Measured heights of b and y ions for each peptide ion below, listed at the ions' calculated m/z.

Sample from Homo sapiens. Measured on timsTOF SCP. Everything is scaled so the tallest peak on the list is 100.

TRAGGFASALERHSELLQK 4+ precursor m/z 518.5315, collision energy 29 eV
258.156	16	b2
275.171	46	y2
329.193	25	b3
331.174	11	b7^2
359.211	7	y6^2
386.215	16	b4
388.255	27	y3
410.209	51	b9^2
427.740	37	y7^2
443.236	97	b5
501.340	24	y4
505.791	48	y8^2
570.312	47	y9^2
590.305	100	b6
609.323	70	b12^2
626.854	49	y10^2
630.382	15	y5
661.342	28	b7
662.373	55	y11^2
677.852	40	b13^2
705.889	75	y12^2
717.414	33	y6
721.368	30	b14^2
741.407	58	y13^2
748.374	25	b8
785.890	30	b15^2
819.411	34	b9
842.432	35	b16^2
854.473	12	y7
932.495	37	b10
1010.574	24	y8

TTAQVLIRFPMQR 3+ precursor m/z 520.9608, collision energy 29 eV
274.140	57	b3
417.724	40	y6^2
474.266	50	y7^2
530.808	79	y8^2
531.271	58	y4
580.342	66	y9^2
644.371	70	y10^2
679.890	100	y11^2
730.414	43	y12^2

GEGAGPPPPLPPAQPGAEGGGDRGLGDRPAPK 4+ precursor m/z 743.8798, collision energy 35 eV
244.093	13	b3
315.130	2	b4
372.151	29	b5
427.248	24	y8^2
469.204	18	b6
533.809	24	y10^2
566.257	28	b7
568.357	17	y5
591.323	12	y11^2
619.834	16	y12^2
648.344	2	y13^2
663.310	12	b8
676.855	18	y14^2
740.405	2	y7
741.376	24	y15^2
760.362	11	b9
776.895	13	y16^2
805.406	9	y17^2
853.932	100	y18^2
873.446	46	b10
917.961	11	y19^2
953.480	12	y20^2
970.499	14	b11
1002.006	22	y21^2
1050.533	15	y22^2
1067.552	10	b12
1138.589	12	b13
1204.127	19	y25^2
1266.648	4	b14

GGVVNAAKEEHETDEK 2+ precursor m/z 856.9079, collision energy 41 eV
276.155	57	y2
313.187	72	b4
492.230	92	y4
498.267	100	b6
569.304	9	b7
621.273	58	y5
758.332	77	y6
826.442	76	b9
887.374	59	y7
955.484	60	b10
1016.417	81	y8
1144.512	57	y9
1437.661	88	b14

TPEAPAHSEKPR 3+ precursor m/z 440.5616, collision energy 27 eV
308.674	44	y5^2
377.204	53	y6^2
399.187	32	b4
400.267	32	y3
412.722	48	y7^2
460.709	63	b9^2
461.249	100	y8^2
496.240	30	b5
496.767	39	y9^2
529.309	27	y4
561.289	73	y10^2
609.815	19	y11^2
616.341	50	y5
753.400	27	y6
824.437	28	y7
921.490	33	y8
1121.570	12	y10